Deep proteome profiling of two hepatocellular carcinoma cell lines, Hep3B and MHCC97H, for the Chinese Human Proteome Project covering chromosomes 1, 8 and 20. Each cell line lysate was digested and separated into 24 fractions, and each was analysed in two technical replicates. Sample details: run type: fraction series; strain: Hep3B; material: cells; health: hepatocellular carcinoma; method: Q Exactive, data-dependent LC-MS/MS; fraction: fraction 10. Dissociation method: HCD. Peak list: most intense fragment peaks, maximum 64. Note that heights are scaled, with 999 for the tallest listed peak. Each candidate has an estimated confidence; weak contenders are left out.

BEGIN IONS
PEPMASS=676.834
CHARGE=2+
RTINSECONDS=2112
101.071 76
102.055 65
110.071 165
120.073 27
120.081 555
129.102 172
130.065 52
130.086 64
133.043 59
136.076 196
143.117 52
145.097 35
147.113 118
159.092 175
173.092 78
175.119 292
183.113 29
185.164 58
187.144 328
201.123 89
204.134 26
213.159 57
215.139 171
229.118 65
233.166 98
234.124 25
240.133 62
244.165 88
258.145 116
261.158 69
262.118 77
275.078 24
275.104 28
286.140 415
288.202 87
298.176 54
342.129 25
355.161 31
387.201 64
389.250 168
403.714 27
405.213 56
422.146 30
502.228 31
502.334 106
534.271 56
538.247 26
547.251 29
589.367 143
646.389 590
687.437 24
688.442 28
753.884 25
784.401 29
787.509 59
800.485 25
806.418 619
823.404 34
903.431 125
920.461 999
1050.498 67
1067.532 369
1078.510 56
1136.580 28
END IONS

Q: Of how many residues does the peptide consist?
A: Residues: 12.

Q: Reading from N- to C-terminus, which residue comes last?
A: Arginine (R)

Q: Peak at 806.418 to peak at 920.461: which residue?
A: The separation is 114.043, consistent with asparagine (N) at residue mass 114.043.

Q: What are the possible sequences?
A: GDLFNC(+57.02)GSLTIR, probability 0.99

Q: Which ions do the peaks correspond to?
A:
mz,ion
175.119,y1
288.202,y2
389.250,y3
502.334,y4
589.367,y5
646.389,y6
806.418,y7
403.714,y7^2+
920.461,y8
1067.532,y9
534.271,y9^2+
286.140,b3
547.251,b5
903.431,y8-NH3
1050.498,y9-NH3
258.145,a3
183.113,int(SL-H2O)
187.144,int(LT-CO)
201.123,int(SL)
215.139,int(LT)
229.118,int(DL)
233.166,int(LF-CO)
234.124,int(FN-CO)
261.158,int(LF)
262.118,int(FN)
422.146,int(FNC(+57.02))
120.081,F immonium
133.043,C(cam) immonium

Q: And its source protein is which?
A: 2-oxoisovalerate dehydrogenase subunit beta, mitochondrial (BCKDHB, P21953), residues 172 to 183.